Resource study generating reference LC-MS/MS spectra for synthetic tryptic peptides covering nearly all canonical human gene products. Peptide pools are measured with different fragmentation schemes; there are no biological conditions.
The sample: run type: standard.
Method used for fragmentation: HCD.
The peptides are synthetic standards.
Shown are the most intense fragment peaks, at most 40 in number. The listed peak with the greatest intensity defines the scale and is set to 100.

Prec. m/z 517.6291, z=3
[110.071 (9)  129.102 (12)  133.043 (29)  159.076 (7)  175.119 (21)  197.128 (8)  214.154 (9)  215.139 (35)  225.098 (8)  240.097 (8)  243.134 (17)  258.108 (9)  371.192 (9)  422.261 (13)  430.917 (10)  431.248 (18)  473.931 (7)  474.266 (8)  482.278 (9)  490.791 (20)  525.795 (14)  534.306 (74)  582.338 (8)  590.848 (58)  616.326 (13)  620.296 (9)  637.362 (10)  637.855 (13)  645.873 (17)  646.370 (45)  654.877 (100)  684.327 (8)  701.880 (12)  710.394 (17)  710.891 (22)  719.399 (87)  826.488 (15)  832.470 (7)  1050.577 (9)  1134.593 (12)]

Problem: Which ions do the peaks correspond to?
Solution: 110.071 H immonium | 175.119 y1 | 215.139 a2 | 225.098 int SH | 240.097 int EQ-H2O | 243.134 b2 | 258.108 int EQ | 371.192 b3 | 422.261 y7++ | 482.278 y8-NH3++ | 490.791 y8++ | 525.795 y9-NH3++ | 534.306 y9++ | 582.338 y10-NH3++ | 590.848 y10++ | 645.873 y11-H2O++ | 646.370 y11-NH3++ | 654.877 y11++ | 710.394 y12-H2O++ | 710.891 y12-NH3++ | 719.399 y12++ | 826.488 y7-NH3 | 1050.577 y9-NH3

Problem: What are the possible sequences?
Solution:
#1 IEQISHAQRLLSR, 99%

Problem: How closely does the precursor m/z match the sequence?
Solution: Expected m/z 517.6302; deviation -2.2 ppm.

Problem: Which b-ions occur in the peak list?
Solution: b2 and b3.

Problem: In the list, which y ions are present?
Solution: y1, y7, y8, y9, y10, y11 and y12.